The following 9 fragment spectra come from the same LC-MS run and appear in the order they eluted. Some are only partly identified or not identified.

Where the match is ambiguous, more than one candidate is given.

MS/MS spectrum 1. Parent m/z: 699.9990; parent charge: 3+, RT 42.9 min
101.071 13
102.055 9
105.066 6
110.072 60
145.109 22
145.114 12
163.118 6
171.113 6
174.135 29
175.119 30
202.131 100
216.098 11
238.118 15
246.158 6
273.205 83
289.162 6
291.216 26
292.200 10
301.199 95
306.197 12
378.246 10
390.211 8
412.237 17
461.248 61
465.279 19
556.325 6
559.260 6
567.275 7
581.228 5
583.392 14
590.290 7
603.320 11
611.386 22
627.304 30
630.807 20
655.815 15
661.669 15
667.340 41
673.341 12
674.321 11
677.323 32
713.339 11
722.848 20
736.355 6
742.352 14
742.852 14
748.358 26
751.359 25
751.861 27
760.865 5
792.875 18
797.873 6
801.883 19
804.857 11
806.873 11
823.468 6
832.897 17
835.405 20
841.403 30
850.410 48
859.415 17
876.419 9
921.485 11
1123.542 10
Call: (+144.10)-GVPTGPSHSDS(+79.97)GRSSSSK(+144.10) (35%); or (+144.10)-GVPTGPSHSDSGRSS(+79.97)SSK(+144.10) (35%); or (+144.10)-GVPTGPSHSDSGRS(+79.97)SSSK(+144.10) (25%)
Neutral mass: 2096.975 Da
What each peak is for the leading candidate:
| m/z | ion |
|---|---|
| 202.131 | b1 |
| 301.199 | b2 |
| 273.205 | a2 |
| 461.248 | y8-H3PO4++ |
| 110.072 | H immonium |
| 850.410 | y16-H3PO4++ |
| 667.340 | prec-H3PO4+++ |
| 174.135 | a1 |
| 751.861 | y14-H3PO4++ iso1 |
| 291.216 | y1 |
| 751.359 | y14-H3PO4++ |
| 145.109 | intact tag |
| 630.807 | y11-H3PO4++ |
| 722.848 | y13-H3PO4++ |
| 465.279 | y3 |
| 801.883 | y15-H3PO4++ |
| 921.485 | y8-H3PO4 |
| 674.321 | y12-H3PO4++ |
| 378.246 | y2 |
| 1123.542 | y10-H3PO4 |
| 556.325 | b5 |

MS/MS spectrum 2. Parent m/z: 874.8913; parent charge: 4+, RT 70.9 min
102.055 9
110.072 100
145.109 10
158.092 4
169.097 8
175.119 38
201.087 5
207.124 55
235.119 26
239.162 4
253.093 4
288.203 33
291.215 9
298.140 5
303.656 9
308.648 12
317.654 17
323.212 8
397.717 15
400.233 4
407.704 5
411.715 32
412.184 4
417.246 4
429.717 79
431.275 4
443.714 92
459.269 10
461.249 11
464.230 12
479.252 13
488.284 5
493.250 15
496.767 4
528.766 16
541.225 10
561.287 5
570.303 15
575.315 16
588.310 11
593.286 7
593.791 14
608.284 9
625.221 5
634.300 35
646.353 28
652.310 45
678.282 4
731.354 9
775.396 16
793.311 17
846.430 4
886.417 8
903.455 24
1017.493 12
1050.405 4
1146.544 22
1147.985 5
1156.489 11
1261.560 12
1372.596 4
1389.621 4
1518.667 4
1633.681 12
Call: none found
Neutral mass: 3495.536 Da
Part of the spectrum fits: (+144.10)-TAM(+15.99)STPHVAEPAENEHDEQDENGAEASAELR (4+), giving y1 175.119, y2 288.203, y3 417.246, b3 464.230, y4 488.284, y5 575.315, y6 646.353, b5 652.310, y7 775.396, y8 846.430, b7 886.417, y9 903.455, y10 1017.493, y11 1146.544, y12 1261.560, y13 1389.621, y14 1518.667

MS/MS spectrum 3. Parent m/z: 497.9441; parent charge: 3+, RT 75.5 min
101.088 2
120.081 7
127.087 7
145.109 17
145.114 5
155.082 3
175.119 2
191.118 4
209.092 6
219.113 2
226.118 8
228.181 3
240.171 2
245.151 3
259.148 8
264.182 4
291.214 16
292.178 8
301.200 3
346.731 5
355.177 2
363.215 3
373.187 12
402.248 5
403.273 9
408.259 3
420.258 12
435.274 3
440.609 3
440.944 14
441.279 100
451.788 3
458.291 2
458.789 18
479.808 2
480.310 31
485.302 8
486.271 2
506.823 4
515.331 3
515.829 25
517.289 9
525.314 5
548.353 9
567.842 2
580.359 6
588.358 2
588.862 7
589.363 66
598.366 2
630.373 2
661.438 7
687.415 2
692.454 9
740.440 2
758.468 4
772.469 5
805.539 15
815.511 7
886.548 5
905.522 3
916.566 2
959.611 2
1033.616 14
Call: no peptide assigned
Neutral mass: 1490.810 Da

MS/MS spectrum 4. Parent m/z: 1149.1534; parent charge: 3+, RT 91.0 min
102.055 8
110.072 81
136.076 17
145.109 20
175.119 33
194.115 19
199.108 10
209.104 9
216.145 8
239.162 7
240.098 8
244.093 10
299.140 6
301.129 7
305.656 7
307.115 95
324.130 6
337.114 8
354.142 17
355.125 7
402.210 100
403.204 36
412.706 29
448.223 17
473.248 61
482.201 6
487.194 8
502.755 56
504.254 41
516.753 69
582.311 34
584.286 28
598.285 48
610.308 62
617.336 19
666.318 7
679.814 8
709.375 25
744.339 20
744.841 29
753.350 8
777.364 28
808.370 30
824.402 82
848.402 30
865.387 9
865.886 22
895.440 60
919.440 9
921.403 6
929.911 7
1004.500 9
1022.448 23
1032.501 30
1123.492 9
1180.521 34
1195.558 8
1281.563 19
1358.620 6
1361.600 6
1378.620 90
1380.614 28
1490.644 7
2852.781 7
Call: unknown
Neutral mass: 3444.438 Da

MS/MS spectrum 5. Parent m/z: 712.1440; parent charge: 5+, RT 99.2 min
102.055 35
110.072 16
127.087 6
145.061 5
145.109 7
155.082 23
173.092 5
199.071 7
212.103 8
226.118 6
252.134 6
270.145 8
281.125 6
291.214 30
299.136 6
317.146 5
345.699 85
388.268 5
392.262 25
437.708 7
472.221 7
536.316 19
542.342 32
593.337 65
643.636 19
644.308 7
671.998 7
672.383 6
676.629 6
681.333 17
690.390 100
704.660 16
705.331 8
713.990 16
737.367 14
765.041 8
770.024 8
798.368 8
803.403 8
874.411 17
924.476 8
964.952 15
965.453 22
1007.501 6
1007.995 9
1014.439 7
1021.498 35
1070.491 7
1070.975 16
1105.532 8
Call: unknown
Neutral mass: 3555.684 Da

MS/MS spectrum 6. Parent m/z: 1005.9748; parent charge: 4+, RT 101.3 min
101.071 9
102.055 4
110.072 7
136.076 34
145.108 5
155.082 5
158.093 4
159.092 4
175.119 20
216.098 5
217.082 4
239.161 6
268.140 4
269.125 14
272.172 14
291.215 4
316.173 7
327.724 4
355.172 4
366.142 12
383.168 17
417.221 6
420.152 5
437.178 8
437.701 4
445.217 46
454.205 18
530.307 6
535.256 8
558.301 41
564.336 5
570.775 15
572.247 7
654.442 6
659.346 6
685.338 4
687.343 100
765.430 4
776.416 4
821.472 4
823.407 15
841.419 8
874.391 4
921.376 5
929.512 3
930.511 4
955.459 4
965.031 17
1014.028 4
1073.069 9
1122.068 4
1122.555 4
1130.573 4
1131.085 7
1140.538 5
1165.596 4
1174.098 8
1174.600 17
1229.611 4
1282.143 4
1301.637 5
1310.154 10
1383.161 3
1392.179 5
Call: no reliable match
Neutral mass: 4019.870 Da

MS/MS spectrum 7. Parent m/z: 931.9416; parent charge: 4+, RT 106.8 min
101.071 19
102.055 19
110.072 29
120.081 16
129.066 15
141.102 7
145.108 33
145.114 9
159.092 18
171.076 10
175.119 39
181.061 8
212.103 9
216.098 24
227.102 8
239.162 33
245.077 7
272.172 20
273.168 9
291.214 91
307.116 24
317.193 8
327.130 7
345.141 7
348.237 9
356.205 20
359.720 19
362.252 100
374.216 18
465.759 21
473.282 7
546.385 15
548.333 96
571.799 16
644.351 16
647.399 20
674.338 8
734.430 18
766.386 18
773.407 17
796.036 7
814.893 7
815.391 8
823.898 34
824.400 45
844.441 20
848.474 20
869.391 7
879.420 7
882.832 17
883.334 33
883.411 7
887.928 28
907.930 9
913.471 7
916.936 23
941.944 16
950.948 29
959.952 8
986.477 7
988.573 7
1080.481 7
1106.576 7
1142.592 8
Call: unknown
Neutral mass: 3723.737 Da

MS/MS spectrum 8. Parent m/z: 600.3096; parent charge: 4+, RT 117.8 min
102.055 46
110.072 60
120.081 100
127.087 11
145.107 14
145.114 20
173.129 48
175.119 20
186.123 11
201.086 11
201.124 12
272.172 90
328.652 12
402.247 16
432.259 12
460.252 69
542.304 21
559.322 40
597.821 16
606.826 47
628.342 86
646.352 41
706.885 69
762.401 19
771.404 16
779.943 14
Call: unidentified
Neutral mass: 2397.209 Da

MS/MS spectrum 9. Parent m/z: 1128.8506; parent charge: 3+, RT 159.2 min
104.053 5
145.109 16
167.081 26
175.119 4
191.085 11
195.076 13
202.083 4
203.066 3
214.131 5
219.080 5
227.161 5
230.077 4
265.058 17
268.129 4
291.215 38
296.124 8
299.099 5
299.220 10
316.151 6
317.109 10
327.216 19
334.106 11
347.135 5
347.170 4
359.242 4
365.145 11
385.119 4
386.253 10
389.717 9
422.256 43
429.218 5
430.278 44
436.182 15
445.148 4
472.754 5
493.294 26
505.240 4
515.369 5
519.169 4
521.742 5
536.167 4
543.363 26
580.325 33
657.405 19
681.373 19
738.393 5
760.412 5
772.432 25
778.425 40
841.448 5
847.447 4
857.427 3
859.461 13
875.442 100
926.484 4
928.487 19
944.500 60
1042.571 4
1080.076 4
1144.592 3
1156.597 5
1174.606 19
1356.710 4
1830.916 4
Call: not identified
Neutral mass: 3383.530 Da

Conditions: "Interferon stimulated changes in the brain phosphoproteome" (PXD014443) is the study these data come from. The biological material was derived from Mus musculus. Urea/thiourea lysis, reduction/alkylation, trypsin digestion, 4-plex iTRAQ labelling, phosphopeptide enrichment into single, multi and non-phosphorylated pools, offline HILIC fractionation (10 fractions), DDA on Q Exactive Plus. Conditions of this sample: material: primary astrocytes; extract: singly phosphorylated peptides; fraction: 2. The digesting enzyme was trypsin.